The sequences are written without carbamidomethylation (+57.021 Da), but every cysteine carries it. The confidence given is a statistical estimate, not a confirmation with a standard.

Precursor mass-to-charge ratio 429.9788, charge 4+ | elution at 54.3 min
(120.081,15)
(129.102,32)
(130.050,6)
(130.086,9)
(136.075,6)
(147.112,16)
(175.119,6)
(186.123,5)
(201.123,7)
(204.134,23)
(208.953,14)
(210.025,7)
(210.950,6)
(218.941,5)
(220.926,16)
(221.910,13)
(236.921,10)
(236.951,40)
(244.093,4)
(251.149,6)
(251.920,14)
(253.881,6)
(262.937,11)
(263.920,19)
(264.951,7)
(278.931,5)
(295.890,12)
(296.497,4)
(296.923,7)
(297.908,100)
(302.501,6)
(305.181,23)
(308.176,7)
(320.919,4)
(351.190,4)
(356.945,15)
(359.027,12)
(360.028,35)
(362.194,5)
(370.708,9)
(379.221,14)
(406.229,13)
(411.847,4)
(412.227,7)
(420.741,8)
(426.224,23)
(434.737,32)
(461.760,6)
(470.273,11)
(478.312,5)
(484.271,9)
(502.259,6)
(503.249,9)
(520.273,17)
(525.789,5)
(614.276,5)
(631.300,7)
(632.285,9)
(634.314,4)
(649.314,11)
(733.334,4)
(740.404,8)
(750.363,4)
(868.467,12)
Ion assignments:
* 147.11 = y1
* 204.13 = y2
* 305.18 = y3
* 406.23 = y4
* 520.27 = y5
* 649.31 = y6
* 750.36 = y7
* 478.31 = b4
* 740.40 = b6
* 370.71 = b6²⁺
* 868.47 = b7
* 434.74 = b7²⁺
* 484.27 = b8²⁺
* 129.10 = y1-H2O
* 130.09 = y1-NH3
* 186.12 = y2-H2O
* 502.26 = y5-H2O
* 503.25 = y5-NH3
* 631.30 = y6-H2O
* 632.29 = y6-NH3
* 733.33 = y7-NH3
* 362.19 = b6-NH3²⁺
* 426.22 = b7-NH3²⁺
* 525.79 = b9-H2O²⁺
* 120.08 = imm(F)
Best candidate: KVLHFDQVTENTTGK (99%)
Mods: none; Chemical formula: C75H121N21O25; Theoretical neutral mass: 1715.8842 Da; Backbone bonds with an ion: 10 of 14; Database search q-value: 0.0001; Protein: Serpin B3 (SERPINB3, P29508); Protein positions: 55-69

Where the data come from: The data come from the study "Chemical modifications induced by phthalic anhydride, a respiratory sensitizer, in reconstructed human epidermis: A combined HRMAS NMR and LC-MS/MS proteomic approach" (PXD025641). Organism of origin: Homo sapiens. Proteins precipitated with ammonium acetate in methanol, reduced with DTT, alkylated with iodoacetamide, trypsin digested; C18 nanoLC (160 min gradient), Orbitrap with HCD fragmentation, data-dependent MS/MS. The digest was prepared with trypsin. MS instrument: Q Exactive HF.